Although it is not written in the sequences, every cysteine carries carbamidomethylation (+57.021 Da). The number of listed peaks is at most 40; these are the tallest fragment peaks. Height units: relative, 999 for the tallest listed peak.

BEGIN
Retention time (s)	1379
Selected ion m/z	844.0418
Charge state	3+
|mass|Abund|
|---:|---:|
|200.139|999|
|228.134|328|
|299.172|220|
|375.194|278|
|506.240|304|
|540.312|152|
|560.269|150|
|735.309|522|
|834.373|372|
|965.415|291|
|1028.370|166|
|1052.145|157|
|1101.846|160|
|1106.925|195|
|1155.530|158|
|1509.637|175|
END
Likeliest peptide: NLANLNHSGNTNSNNMVNDMNNK
Confidence: fairly confident, 90%
Precursor error: -1.9 ppm
Bond coverage: 7 of 22
Neutral mass: 2529.104 Da
Residues the ladder does not order: N1-L2, N4-N15, N18-D19, N21-K23
Assignments: 200.139 [a(2)], 228.134 [b(2)], 299.172 [b(3)], 375.194 [y(3)], 506.240 [y(4)], 560.269 [b(11)-NH3++], 735.309 [y(6)], 834.373 [y(7)], 965.415 [y(8)]

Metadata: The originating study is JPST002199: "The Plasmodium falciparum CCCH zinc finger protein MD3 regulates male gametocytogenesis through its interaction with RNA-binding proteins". Digest: trypsin. Peptide fragmentation: HCD.